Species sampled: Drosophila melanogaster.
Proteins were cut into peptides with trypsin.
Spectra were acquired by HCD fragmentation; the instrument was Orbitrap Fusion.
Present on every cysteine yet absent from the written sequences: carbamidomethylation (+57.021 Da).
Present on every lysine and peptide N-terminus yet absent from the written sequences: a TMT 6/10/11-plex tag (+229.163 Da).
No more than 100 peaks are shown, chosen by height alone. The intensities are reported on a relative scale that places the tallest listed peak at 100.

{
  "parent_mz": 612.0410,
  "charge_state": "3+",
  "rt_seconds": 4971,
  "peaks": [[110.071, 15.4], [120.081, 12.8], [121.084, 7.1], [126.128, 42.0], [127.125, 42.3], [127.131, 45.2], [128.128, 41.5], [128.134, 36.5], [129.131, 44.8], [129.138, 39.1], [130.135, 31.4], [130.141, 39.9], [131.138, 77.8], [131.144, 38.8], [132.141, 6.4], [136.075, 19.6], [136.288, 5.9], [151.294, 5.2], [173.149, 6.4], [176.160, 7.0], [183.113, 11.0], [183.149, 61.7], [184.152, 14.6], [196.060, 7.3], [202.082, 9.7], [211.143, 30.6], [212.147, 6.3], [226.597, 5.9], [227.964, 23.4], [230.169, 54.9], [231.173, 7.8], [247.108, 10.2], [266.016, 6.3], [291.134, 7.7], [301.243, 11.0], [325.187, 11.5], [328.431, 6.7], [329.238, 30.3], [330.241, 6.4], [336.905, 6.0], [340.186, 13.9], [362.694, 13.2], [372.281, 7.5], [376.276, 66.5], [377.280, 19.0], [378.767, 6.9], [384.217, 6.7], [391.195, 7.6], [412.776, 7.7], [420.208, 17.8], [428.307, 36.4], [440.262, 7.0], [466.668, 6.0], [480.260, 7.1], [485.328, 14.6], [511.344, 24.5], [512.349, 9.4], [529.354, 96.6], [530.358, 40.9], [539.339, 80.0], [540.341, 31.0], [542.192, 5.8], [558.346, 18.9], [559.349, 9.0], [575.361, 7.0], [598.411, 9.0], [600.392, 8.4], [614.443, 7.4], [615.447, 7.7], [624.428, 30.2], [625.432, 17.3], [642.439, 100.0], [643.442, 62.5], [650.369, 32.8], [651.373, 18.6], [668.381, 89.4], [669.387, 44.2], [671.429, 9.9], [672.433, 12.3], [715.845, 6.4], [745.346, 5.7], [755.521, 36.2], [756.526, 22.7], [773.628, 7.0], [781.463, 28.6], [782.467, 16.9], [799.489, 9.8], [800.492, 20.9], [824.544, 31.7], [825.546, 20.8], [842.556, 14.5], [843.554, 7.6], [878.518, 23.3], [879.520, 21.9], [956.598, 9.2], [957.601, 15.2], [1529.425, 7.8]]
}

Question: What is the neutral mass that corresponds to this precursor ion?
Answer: The calculation (m/z − 1.00728) × 3 returns 1833.101 Da.

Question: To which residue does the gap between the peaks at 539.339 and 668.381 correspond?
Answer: The spacing comes out at 129.042. That corresponds to glutamine (Q) with deamidation, residue mass 129.043.

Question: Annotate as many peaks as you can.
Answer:
642.439 → b4
529.354 → b3
668.381 → y3
539.339 → y2
131.138 → tag reporter
376.276 → y1
643.442 → b4 isotope
183.149 → internal PL-CO
230.169 → whole tag
127.131 → tag reporter
129.131 → tag reporter
669.387 → y3 isotope
127.125 → tag reporter
126.128 → tag reporter
128.128 → tag reporter
530.358 → b3 isotope
130.141 → tag reporter
129.138 → tag reporter
131.144 → tag reporter
128.134 → tag reporter
428.307 → b2
755.521 → b5
650.369 → y3-H2O
824.544 → b6-H2O
130.135 → tag reporter
540.341 → y2 isotope
211.143 → internal PL
329.238 → b1
624.428 → b4-H2O
781.463 → y4
511.344 → b3-H2O
878.518 → y5
756.526 → b5 isotope
879.520 → y5 isotope
825.546 → b6-H2O isotope
136.075 → Imm-Y
377.280 → y1 isotope
651.373 → y3-H2O isotope
625.432 → b4-H2O isotope
782.467 → y4 isotope
184.152 → internal PL-CO isotope
842.556 → b6
340.186 → internal PLQ[+0.9840]
325.187 → internal NPL
301.243 → a1
202.082 → internal SN
512.349 → b3-H2O isotope
956.598 → b7
231.173 → whole tag isotope
843.554 → b6 isotope
614.443 → a4
330.241 → b1 isotope
132.141 → tag reporter isotope
212.147 → internal PL isotope

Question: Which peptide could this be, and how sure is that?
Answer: VVTIISNPLQ[+0.9840]YK (secure)

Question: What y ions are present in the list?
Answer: y1, y2, y3, y4 and y5.

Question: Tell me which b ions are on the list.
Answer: b1, b2, b3, b4, b5, b6 and b7.

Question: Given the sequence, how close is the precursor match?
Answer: We calculate m/z 612.0412, so the error is -0.3 ppm.

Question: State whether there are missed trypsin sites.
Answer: The peptide contains none.